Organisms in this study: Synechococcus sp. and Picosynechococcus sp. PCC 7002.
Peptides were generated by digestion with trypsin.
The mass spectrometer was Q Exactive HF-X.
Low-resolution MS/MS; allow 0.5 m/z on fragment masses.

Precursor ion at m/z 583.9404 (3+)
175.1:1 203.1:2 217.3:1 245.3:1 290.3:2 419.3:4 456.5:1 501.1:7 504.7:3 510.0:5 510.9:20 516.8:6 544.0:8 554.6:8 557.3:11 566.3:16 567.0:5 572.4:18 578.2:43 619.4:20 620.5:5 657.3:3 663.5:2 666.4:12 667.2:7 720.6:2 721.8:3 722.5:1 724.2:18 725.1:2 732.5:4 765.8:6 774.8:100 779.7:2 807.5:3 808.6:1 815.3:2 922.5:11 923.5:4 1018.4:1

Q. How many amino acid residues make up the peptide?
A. It contains 15 residues.

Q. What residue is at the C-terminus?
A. It is arginine (R).

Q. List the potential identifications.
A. AMTDGEREQISLEDR
Chance of being right: 99%

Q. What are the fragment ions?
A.
y13++	774.8
precursor-H2O+++	578.2
y5+	619.4
y13-H2O+++	510.9
y12++	724.2
b10++	566.3
b12++ or y11++	666.4
b10-H2O++	557.3
y14-H2O+++	554.6
b9-H2O++	501.1
y13+++	516.8
y5+ iso1	620.5
b9++	510.0
y6+	732.5
b9+	1018.4

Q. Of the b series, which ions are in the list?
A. b9 and b10.

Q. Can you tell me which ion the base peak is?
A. That's y13++ at m/z 774.8, in other words the last 13 residues (TDGEREQISLEDR), charge 2+.

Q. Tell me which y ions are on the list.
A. y5, y6, y12 and y13.